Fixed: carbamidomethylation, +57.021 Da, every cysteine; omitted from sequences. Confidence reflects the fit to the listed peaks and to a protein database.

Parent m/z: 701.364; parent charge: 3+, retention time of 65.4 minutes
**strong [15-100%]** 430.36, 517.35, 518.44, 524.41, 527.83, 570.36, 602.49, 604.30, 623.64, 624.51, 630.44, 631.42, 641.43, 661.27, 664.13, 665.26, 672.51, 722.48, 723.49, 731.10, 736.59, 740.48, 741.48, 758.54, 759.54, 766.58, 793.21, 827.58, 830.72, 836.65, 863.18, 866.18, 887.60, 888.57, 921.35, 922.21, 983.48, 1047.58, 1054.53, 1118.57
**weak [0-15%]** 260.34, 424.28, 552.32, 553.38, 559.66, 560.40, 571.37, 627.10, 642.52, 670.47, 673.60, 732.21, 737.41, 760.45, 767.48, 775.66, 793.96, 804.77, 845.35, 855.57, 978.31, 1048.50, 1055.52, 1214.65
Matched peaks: 260.34: y_2; 430.36: y_4; 517.35: y_5; 630.44: y_6; 758.54: y_8; 887.60: y_9; 1047.58: y_10; 524.41: y_10 2+; 1118.57: y_11; 731.10: y_14 2+; 766.58: y_15 2+; 830.72: y_16 2+; 866.18: y_17 2+; 570.36: b_6; 641.43: b_7; 740.48: b_8; 855.57: b_9; 983.48: b_10; 1054.53: b_11; 527.83: b_11 2+; 1214.65: b_12; 736.59: b_15 2+; 793.21: b_16 2+; 836.65: b_17 2+; 978.31: b_20 2+; 424.28: b_5-H2O; 552.32: b_6-H2O; 722.48: b_8-H2O; 863.18: b_18-H2O 2+; 672.51: b_13 2+ or y_13-H2O 2+; 827.58: b_17-H2O 2+ or a_9; 518.44: y_5 iso1; 571.37: b_6 iso1; 631.42: y_6 iso1; 642.52: b_7 iso1; 759.54: y_8 iso1; 888.57: y_9 iso1; 1048.50: y_10 iso1; 1055.52: b_11 iso1
Candidate peptides:
1. LGTVAQAVDQACEGAISAVLK picked at isotope +1 (90%)
Modifications: only the fixed ones; Calculated mass: 2100.0885 Da; Explained intensity: 75%; Cleavages seen: 15 of 20; Species: Pseudomonas putida; Order not shown by the fragments: L1-V4, G14-A15, A18-V19

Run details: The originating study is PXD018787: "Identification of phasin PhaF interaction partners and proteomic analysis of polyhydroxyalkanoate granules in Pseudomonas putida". This sample is of Pseudomonas putida KT2440 origin. Protease used: trypsin. Fragmentation was carried out by CID, with LTQ Orbitrap Velos as the instrument. Fragment m/z values are accurate only to about 0.5.